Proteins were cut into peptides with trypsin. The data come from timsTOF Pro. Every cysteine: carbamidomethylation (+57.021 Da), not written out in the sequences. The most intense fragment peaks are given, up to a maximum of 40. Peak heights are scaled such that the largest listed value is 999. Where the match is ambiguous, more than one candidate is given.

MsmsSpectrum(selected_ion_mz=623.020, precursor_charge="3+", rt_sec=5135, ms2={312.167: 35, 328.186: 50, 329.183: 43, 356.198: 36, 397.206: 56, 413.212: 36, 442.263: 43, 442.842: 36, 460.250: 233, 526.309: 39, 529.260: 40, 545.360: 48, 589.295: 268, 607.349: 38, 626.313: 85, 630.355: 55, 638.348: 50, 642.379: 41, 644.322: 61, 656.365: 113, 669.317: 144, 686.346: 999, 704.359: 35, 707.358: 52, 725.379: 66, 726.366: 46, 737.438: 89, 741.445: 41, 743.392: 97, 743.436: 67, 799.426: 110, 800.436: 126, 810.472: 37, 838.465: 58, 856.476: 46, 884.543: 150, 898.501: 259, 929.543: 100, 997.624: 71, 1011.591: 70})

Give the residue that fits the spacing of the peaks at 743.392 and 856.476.
Gap: 113.084 | Match: leucine or isoleucine (L/I) | Residue mass: 113.084

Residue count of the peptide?
Peptide length = 17 residues.

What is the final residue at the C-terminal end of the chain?
R, that is, arginine.

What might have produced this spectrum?
IDVVTQSLLVLPEGVER [0.99]

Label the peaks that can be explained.
460.250 [y4], 589.295 [y5], 686.346 [y6], 799.426 [y7], 898.501 [y8], 1011.591 [y9], 328.186 [b3], 656.365 [b6], 743.392 [b7], 856.476 [b8], 669.317 [y6-17], 638.348 [b6-18], 725.379 [b7-18], 726.366 [b7-17], 838.465 [b8-18], 329.183 [int. VTQ], 397.206 [int. LPEG], 442.263 [int. QSLL]

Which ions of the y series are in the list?
y4, y5, y6, y7, y8 and y9.

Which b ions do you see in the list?
b3, b6, b7 and b8.

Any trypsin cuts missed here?
It has none.